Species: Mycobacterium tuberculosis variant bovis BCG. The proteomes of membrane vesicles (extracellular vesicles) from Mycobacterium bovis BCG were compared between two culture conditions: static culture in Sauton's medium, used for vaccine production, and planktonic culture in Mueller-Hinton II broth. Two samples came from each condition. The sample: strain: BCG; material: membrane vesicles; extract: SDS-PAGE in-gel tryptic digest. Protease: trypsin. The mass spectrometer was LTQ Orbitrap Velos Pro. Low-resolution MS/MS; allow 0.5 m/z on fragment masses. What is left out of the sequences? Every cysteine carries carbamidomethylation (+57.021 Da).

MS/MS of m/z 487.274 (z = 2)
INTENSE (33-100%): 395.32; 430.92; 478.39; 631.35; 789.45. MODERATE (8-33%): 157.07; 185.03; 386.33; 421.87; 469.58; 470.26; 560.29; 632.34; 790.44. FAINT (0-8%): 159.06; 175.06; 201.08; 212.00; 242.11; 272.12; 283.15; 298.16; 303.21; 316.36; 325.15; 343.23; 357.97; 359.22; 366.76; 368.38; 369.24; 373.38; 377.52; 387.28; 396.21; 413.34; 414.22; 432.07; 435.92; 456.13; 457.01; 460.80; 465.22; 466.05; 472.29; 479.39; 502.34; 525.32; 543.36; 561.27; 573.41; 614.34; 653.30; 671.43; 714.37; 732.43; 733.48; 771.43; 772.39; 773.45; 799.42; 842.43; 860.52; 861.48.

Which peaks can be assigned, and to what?
y1	175.06
y2	303.21
y4	560.29
y5	631.35
y5²⁺	316.36
y6	732.43
y6²⁺	366.76
y7	789.45
y7²⁺	395.32
y8	860.52
y8²⁺	430.92
b2	185.03
b3	242.11
b4	343.23
b7	671.43
b8	799.42
y3-H2O	413.34
y8-H2O²⁺	421.87
b4-H2O	325.15
b6-H2O	525.32
y1-H2O or a2	157.07
y7-H2O²⁺ or a5	386.33
precursor-H2O²⁺	478.39
y4 iso1	561.27
y5 iso1	632.34
y6 iso1	733.48
y7 iso1	790.44
y8 iso1	861.48

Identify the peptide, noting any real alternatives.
{"LAGTAEQKR": 0.99}

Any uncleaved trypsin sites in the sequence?
Yes; the enzyme missed 1, after K8.